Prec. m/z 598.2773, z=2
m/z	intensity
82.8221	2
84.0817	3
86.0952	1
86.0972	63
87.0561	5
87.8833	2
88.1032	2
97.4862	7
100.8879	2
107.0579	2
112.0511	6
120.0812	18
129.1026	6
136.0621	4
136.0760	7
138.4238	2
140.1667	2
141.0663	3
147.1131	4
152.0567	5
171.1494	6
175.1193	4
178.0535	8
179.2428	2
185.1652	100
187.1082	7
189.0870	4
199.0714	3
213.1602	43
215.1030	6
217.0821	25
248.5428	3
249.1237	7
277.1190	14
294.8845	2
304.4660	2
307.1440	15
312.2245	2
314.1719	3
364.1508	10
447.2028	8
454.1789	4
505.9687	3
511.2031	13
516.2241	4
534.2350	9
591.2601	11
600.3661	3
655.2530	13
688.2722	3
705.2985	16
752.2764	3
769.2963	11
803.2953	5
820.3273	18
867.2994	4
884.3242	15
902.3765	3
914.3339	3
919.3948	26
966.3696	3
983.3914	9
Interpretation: LVVDNGSGM(ox)C(cam)K (65%) / IVVDNGSGM(ox)C(cam)K (30%)
These differ only by I and L, which have the same mass.
Measured neutral mass: 1194.540 Da
Ion assignments (top candidate): 84.0817 = imm. K-NH3, 86.0972 = imm. L/I, 87.0561 = imm. N, 129.1026 = y1-H2O+, 147.1131 = y1+, 185.1652 = a2+, 187.1082 = internal VD-CO, 213.1602 = b2+, 215.1030 = internal VD, 307.1440 = y2+, 312.2245 = b3+, 314.1719 = internal VVD, 447.2028 = y4-CH4SO+, 454.1789 = y3+, 511.2031 = y4+, 534.2350 = y5-CH4SO+, 591.2601 = y6-CH4SO+, 655.2530 = y6+, 705.2985 = y7-CH4SO+, 752.2764 = y7-NH3+, 769.2963 = y7+, 820.3273 = y8-CH4SO+, 867.2994 = y8-NH3+, 884.3242 = y8+, 919.3948 = y9-CH4SO+, 966.3696 = y9-NH3+, 983.3914 = y9+

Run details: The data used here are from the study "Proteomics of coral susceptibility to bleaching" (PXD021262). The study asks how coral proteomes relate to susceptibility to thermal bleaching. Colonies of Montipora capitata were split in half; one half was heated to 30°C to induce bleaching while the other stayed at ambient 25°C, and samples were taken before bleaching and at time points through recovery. Conditions of this sample: organism: Montipora capitata; material: coral tissue and skeletal matrix. Peptides were produced with trypsin as the protease. Mass spectrometer Q Exactive, fragmentation HCD.